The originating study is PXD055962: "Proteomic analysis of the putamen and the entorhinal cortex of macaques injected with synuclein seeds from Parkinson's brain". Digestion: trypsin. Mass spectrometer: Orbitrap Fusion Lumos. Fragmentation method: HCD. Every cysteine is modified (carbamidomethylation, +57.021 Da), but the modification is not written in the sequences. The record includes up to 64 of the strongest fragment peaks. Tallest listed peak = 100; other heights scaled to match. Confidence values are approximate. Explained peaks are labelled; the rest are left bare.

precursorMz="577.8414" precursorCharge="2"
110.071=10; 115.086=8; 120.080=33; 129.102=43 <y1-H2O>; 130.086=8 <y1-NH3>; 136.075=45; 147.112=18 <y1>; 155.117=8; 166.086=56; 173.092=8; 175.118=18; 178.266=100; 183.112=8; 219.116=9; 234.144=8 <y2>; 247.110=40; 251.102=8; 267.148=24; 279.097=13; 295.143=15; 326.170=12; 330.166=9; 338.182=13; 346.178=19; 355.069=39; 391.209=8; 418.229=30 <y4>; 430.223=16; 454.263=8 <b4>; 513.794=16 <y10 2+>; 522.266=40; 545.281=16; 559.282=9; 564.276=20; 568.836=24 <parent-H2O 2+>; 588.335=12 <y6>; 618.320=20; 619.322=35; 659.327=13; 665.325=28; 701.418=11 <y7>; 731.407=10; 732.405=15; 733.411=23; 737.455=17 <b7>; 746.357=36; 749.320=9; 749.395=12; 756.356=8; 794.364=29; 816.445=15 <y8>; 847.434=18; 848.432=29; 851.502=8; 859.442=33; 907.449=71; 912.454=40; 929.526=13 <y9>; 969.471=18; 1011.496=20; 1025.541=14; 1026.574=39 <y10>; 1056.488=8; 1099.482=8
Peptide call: KPLDIGLPSSK
Reliability: confident
Mods: none; Calculated mass: 1153.6707 Da; Precursor error: -2.1 ppm; Bonds covered: 8 of 10; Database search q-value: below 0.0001; Observed mass: 1153.668 Da
Further peaks fit a co-eluting peptide: FFLSHPSYR [z=2] - y1 175.118, b2 295.143, y2 338.182, y4 522.266, y5 659.327, y6 746.357, y7 859.442